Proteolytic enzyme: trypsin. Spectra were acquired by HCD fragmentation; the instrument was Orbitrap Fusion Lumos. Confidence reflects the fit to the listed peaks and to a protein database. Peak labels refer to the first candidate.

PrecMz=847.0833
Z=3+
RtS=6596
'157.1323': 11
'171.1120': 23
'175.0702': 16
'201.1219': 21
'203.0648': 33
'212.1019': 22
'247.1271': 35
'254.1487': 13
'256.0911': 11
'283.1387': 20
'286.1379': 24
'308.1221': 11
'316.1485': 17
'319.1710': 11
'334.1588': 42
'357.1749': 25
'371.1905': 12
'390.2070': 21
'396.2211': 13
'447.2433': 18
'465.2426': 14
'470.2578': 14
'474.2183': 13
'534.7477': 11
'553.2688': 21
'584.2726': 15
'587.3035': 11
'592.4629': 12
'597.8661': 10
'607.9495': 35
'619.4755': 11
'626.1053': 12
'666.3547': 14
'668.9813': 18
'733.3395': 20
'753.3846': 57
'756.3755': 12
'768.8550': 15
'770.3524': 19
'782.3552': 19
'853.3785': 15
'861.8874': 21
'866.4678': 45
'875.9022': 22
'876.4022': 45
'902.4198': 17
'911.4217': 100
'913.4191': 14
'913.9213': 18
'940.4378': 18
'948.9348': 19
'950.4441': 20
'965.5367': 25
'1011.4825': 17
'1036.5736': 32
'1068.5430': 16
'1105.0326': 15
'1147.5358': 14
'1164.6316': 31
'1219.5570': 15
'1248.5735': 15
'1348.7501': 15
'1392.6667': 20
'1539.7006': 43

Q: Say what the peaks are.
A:
- b18++, 911.4217
- b17++ 13C, 876.4022
- b15, 1539.7006
- y3, 334.1588
- y2, 247.1271
- b4, 357.1749
- b3, 286.1379
- b2, 171.1120
- b17++, 875.9022
- internal-PNA, 283.1387
- b14, 1392.6667
- b15++, 770.3524
- y4, 447.2433
- b20++, 1011.4825
- b18-H2O++, 902.4198
- y3-H2O, 316.1485
- b5, 470.2578
- internal-PNAL, 396.2211
- internal-ADAL, 371.1905
- y6-H2O, 587.3035

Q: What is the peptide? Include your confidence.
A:
* VADALTNAVAHVDDM[Oxidation]PNALSALSDL (high)